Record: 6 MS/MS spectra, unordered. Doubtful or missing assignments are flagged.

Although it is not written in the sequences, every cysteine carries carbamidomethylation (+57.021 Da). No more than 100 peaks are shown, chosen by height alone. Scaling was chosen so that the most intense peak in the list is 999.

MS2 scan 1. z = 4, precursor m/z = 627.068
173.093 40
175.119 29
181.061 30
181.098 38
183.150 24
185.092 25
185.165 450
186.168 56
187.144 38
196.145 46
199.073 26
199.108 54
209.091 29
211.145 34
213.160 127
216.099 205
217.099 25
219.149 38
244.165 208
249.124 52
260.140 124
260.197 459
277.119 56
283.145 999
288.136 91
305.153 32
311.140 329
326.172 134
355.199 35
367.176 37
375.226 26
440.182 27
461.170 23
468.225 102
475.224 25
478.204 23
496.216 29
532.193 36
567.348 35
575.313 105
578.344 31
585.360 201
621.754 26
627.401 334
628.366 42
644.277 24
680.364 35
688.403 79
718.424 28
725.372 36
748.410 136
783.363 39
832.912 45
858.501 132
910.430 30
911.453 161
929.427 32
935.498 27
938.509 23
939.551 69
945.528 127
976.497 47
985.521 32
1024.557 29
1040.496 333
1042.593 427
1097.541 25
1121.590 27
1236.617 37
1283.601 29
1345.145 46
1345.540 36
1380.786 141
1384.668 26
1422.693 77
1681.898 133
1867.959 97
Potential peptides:
  YFEPTWWDGERVPEKPLDLK [99%]
Intensity explained: 39%; Backbone bonds with an ion: 10 of 19; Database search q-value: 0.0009
Ions assigned: 283.145 [a(2)]; 260.197 [y(2)]; 311.140 [b(2)]; 585.360 [y(5)]; 1380.786 [y(12)]; 748.410 [y(13)^2+]; 326.172 [internal VPE]; 1681.898 [y(14)]; 1867.959 [y(15)]; 939.551 [y(8)]; 976.497 [y(16)-17^2+]; 680.364 [internal PEKPLD]; 355.199 [internal PEK]; 567.348 [y(5)-18]; 440.182 [b(3)]; 375.226 [y(3)]

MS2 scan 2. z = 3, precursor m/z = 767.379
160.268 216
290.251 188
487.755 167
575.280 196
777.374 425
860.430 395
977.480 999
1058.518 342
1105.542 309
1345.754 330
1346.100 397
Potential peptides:
  RPTGTSPYPTHQSITTPESSR [90%]
Intensity explained: 67%; Backbone bonds with an ion: 6 of 20; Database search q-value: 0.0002
Ions assigned: 977.480 [y(9)]; 777.374 [y(7)]; 860.430 [b(8)]; 1058.518 [b(10)]; 1105.542 [y(10)]; 575.280 [y(5)]

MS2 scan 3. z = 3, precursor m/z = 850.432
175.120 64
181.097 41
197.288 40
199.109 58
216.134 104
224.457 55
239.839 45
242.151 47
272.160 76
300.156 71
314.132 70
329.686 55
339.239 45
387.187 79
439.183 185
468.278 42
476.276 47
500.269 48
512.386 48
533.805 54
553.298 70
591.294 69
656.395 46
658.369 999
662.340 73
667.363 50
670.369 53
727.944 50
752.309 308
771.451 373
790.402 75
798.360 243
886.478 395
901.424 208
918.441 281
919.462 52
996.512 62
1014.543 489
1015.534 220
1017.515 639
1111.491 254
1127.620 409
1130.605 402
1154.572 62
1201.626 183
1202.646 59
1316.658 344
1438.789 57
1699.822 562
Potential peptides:
  GSSKPPEDPTDPTLLQDIPSWLR [90%]
Intensity explained: 48%; Backbone bonds with an ion: 8 of 22; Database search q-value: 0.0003
Ions assigned: 658.369 [y(5)]; 1014.543 [y(8)]; 1127.620 [y(9)]; 886.478 [y(7)]; 771.451 [y(6)]; 1111.491 [b(11)]; 798.360 [b(8)]; 439.183 [internal PPED]; 216.134 [internal SK]; 272.160 [y(4)-18^2+]; 314.132 [internal DPT]; 175.120 [y(1)]; 996.512 [y(8)-18]; 199.109 [internal PT]; 1438.789 [y(12)]; 329.686 [y(5)^2+]; 242.151 [internal LQ]; 181.097 [internal PT-18]

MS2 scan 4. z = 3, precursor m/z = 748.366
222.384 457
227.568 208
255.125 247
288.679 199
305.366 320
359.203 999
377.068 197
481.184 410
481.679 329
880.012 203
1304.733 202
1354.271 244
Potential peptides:
  VNSAFVVCGFLGQM[+15.9949]SGAAIGNK [60%]
Ions assigned: 359.203 [y(8)^2+]

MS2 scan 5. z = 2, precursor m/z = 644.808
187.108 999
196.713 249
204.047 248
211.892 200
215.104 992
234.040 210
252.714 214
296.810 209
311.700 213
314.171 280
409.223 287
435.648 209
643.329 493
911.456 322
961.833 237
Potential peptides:
  DVVAM[+15.9949]NPHSFR [90%]
Intensity explained: 48%; Backbone bonds with an ion: 3 of 10; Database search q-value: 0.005
Ions assigned: 187.108 [a(2)]; 215.104 [b(2)]; 409.223 [y(3)]; 314.171 [b(3)]

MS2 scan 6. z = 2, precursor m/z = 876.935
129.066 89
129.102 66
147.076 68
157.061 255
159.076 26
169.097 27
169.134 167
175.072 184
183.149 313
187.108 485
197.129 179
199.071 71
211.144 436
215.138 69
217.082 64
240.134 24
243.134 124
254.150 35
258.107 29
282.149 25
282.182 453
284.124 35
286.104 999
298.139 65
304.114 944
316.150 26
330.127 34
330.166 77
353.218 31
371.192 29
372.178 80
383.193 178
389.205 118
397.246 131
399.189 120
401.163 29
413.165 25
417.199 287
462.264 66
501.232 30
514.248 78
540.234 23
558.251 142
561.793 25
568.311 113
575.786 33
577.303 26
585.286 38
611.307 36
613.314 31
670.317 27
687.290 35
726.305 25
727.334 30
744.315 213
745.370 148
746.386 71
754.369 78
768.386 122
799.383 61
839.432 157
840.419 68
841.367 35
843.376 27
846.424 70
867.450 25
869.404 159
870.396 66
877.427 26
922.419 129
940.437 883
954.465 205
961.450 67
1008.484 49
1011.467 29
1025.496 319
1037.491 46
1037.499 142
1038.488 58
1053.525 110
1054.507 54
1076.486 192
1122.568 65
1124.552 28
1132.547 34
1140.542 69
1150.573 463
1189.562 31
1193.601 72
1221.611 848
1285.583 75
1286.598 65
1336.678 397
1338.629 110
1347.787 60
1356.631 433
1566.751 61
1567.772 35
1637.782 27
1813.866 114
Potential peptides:
  SSELPVGEGKGEDAPLAP [99%]
Intensity explained: 60%; Backbone bonds with an ion: 11 of 17; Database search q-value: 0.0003
Ions assigned: 286.104 [b(3)-18]; 304.114 [b(3)]; 1221.611 [y(13)-18]; 187.108 [y(2)]; 282.182 [y(3)-18]; 211.144 [internal LP]; 1356.631 [b(14)]; 1336.678 [y(14)]; 183.149 [internal LP-28]; 417.199 [b(4)]; 157.061 [b(2)-18]; 175.072 [b(2)]; 197.129 [internal PV]; 383.193 [internal PVGE]; 169.134 [internal PV-28]; 397.246 [y(4)]; 243.134 [internal EL]; 399.189 [b(4)-18]; 389.205 [a(4)]; 568.311 [internal PVGEGK]; 1338.629 [b(14)-18]; 514.248 [b(5)]; 330.166 [internal SEL]; 1285.583 [b(13)]; 199.071 [internal SE-18]; 1140.542 [y(12)]; 215.138 [internal EL-28]; 147.076 [a(2)]; 217.082 [internal SE]; 1566.751 [b(16)]; 799.383 [b(8)]; 611.307 [y(13)-18^2+]; 254.150 [internal PVG]; 284.124 [internal DAP]; 613.314 [b(6)]; 353.218 [internal APLA]; 727.334 [b(15)^2+]; 1637.782 [b(17)]; 169.097 [y(2)-18]; 670.317 [b(14)-17^2+]; 413.165 [internal EDAP]

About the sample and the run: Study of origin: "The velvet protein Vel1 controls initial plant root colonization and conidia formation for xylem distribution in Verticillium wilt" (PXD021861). Biological source: Verticillium dahliae JR2. The study characterises the four velvet proteins of the plant-pathogenic fungus Verticillium dahliae (Vel1, Vel2, Vel3, Vos1) in development, secondary metabolism and tomato infection. For the proteomics part, GFP-tagged velvet proteins were affinity-purified from vegetative mycelium with GFP-Trap beads and compared with free GFP and wild-type controls to find interaction partners. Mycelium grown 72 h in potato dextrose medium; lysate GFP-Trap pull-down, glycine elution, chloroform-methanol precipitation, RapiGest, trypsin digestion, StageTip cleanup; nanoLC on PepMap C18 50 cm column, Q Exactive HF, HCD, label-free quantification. The digestion used trypsin. Instrument: Q Exactive HF. These are deconvoluted peaks, so an ion of higher charge, the precursor included, can appear at its 1+ m/z.